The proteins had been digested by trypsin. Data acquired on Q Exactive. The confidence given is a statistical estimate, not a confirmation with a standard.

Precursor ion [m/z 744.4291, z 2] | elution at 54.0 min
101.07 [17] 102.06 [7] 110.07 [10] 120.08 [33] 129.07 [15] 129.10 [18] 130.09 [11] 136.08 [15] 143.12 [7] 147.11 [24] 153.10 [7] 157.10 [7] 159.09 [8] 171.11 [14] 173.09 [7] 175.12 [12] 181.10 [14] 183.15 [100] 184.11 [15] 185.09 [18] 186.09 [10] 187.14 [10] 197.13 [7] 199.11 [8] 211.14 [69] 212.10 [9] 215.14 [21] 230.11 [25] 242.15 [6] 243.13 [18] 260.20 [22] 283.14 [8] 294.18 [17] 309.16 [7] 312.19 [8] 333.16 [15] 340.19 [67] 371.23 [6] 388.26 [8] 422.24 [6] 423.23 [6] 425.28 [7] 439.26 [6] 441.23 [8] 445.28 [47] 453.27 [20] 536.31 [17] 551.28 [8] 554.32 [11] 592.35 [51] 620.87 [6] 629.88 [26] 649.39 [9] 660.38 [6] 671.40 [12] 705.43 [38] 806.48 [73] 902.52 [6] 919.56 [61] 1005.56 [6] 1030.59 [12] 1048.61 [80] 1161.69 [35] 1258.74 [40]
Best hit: GATPLELTLFGQLK (prob. 0.99)
Theoretical neutral mass: 1486.8395 Da
Precursor error: +2.8 ppm
Bond coverage: 12 of 13
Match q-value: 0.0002
Neutral mass: 1486.844 Da
Residues whose order the peaks leave open: G1-A2
Assignments: 147.11: y1; 260.20: y2; 388.26: y3; 445.28: y4; 592.35: y5; 705.43: y6; 806.48: y7; 919.56: y8; 1048.61: y9; 1161.69: y10; 1258.74: y11; 629.88: y11++; 129.07: b2; 230.11: b3; 129.10: y1-H2O; 130.09: y1-NH3; 371.23: y3-NH3; 1030.59: y9-H2O; 620.87: y11-H2O++; 671.40: y12-H2O++; 212.10: b3-H2O; 309.16: b4-H2O; 422.24: b5-H2O; 551.28: b6-H2O; 101.07: a2; 171.11: TP-CO internal; 173.09: AT internal; 181.10: TP-H2O internal; 183.15: PL-CO internal; 186.09: GQ internal; 187.14: LT-CO internal; 197.13: LT-H2O internal; 199.11: TP internal; 211.14: PL internal; 215.14: LT internal; 242.15: QL internal; 243.13: LE internal; 294.18: TPL-H2O internal; 312.19: TPL internal; 333.16: FGQ internal; 340.19: PLE internal; 441.23: TPLE internal; 453.27: PLEL internal; 554.32: PLELT internal; 102.06: imm. E; 120.08: imm. F